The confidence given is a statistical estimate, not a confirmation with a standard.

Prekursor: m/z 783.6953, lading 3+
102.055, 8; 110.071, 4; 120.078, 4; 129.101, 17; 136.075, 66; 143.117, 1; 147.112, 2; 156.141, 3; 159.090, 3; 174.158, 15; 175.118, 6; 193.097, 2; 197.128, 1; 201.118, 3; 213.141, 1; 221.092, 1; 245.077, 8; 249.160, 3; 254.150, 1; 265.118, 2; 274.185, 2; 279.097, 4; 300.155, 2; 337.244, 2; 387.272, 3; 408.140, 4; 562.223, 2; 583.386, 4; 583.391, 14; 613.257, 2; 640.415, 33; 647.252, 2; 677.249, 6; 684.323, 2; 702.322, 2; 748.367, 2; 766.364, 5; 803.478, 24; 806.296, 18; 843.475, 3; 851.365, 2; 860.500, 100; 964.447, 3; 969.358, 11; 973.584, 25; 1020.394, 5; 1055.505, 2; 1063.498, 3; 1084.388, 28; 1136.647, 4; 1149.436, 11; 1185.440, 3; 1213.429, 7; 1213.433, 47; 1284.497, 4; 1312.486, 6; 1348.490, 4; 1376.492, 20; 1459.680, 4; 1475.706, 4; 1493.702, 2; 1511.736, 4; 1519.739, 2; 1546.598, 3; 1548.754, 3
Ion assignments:
860.500 y8
136.075 immonium Y
1213.433 b9
640.415 y6
1084.388 b8
973.584 y9
803.478 y7
1376.492 b10
806.296 b6
583.391 y5
1149.436 b9-CH4SO
969.358 b7
245.077 internal ED
102.055 immonium E
1312.486 b10-CH4SO
175.118 y1
677.249 b5
1020.394 b8-CH4SO
1136.647 y10
1348.490 a10
408.140 internal DEY
279.097 internal YD
1185.440 a9
387.272 y3
1546.598 b12
843.475 y8-NH3
274.185 y2
562.223 b4
613.257 b5-CH4SO
193.097 internal GY-CO
221.092 internal GY
197.128 internal PV
254.150 internal GPV
Best candidate: M(ox)REEDEYDEYIGYGPVLVR (0.99)
Mods: oxidation on M1; Theoretical neutral mass: 2348.0631 Da; Error: +0.4 ppm; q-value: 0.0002; Neutral mass: 2348.064 Da

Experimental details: Protease: trypsin.